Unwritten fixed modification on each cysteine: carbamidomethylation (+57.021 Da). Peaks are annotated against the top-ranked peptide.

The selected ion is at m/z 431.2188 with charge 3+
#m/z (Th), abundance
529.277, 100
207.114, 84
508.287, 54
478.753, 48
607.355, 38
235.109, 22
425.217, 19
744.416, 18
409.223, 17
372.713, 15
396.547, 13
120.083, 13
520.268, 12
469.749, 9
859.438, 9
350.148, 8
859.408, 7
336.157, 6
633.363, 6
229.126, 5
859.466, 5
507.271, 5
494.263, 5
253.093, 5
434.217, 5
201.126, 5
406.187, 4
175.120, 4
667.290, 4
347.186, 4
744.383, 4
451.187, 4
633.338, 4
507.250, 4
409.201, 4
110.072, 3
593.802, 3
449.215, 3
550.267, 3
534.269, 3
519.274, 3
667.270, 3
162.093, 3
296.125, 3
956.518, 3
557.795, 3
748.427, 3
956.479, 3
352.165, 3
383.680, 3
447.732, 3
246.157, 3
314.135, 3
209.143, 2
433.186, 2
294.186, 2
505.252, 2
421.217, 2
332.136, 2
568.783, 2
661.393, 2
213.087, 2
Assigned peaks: 529.277: y9²⁺, 207.114: a2, 508.287: y4, 478.753: y8²⁺, 607.355: y5, 235.109: b2, 425.217: parent-H2O³⁺, 744.416: y6, 409.223: y3, 372.713: y6²⁺, 120.083: imm F, 520.268: y9-H2O²⁺, 469.749: y8-H2O²⁺, 859.438: y7, 350.148: internal PDH, 336.157: b3, 229.126: y2-NH3, 253.093: internal DH, 175.120: y1, 667.290: b6-H2O, 110.072: imm H, 593.802: y10-H2O²⁺, 449.215: internal PDHV, 550.267: b10-H2O²⁺, 296.125: internal TPD-H2O, 352.165: internal DHV, 383.680: b7-H2O²⁺, 246.157: y2, 314.135: internal TPD, 421.217: y7-H2O²⁺, 213.087: internal PD
Peptide: SFTPDHVVYAR, 99%
Theoretical neutral mass: 1290.6357 Da | Precursor error: -0.9 ppm | Matched intensity: 81% | Bond coverage: 9 of 10 | From protein: Caveolae-associated protein 1 (CAVIN1, Q6NZI2) | Protein positions: 300-310 | Organism: Homo sapiens | Observed mass: 1290.635 Da | Stretches of unproven order: S1-F2

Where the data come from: Species sampled: Homo sapiens. Digestion protease: trypsin. Run on TripleTOF 5600.